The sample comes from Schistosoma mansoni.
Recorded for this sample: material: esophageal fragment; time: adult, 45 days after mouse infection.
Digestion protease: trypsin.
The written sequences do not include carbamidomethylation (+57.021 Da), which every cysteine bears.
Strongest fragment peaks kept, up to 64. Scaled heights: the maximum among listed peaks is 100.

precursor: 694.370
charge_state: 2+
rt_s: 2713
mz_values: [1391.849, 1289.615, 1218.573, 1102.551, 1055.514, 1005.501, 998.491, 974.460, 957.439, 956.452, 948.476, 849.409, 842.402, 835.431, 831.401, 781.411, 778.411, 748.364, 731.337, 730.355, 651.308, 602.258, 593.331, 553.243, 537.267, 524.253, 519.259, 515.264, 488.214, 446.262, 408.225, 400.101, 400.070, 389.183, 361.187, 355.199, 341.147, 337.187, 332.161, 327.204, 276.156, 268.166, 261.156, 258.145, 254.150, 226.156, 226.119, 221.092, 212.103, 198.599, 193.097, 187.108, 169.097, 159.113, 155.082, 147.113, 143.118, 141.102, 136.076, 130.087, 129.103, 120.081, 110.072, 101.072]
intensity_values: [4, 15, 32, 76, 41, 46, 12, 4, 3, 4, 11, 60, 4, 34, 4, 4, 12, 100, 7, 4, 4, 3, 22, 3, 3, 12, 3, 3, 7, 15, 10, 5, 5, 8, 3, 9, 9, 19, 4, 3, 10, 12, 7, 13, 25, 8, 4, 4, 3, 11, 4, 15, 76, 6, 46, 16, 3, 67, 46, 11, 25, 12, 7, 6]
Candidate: VSVPGVTPNEFNK (90%)
Mods: none
Elemental formula: C62H98N16O20
Calculated mass: 1386.7143 Da
Intensity explained: 59%
Cleavages seen: 11 of 12
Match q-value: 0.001
Species: Schistosoma mansoni
Observed mass: 1386.725 Da
Cleavage: one end was not made by the enzyme
Fragment assignments:
- 147.113: y1
- 261.156: y2
- 408.225: y3
- 537.267: y4
- 651.308: y5
- 748.364: y6
- 849.409: y7
- 948.476: y8
- 1005.501: y9
- 1102.551: y10
- 187.108: b2
- 129.103: y1-H2O
- 130.087: y1-NH3
- 519.259: y4-H2O
- 730.355: y6-H2O
- 731.337: y6-NH3
- 831.401: y7-H2O
- 169.097: b2-H2O
- 268.166: b3-H2O
- 159.113: a2
- 155.082: int PG
- 212.103: int PN
- 254.150: int VPG
- 258.145: int GVT
- 341.147: int PNE
- 355.199: int PGVT
- 488.214: int PNEF
- 602.258: int PNEFN
- 120.081: imm. F